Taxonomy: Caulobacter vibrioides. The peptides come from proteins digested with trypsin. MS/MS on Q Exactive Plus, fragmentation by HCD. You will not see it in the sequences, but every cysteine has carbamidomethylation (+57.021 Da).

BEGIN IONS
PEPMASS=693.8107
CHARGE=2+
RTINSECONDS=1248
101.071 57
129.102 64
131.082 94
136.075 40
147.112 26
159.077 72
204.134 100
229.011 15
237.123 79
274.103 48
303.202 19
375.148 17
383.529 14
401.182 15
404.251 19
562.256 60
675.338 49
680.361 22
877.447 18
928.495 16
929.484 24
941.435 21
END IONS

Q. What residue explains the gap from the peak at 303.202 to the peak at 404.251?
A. The gap amounts to 101.049; the matching residue is threonine (T) at residue mass 101.048.

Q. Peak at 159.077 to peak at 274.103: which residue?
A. Subtraction gives 115.026, which matches the residue mass of aspartate (D) (115.027).

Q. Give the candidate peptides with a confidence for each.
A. SADTANM[+15.9949]EFTVGK [99%]

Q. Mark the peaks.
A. y1 147.112, y2 204.134, y3 303.202, y4 404.251, y6 680.361, y8 941.435, b2 159.077, b3 274.103, b4 375.148, y1-H2O 129.102, a2 131.082

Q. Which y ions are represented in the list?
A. y1, y2, y3, y4, y6 and y8.

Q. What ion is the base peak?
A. Peak at m/z 204.134, assigned y2: the last 2 residues (GK), charge 1+.

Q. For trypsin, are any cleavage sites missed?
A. Count: 0.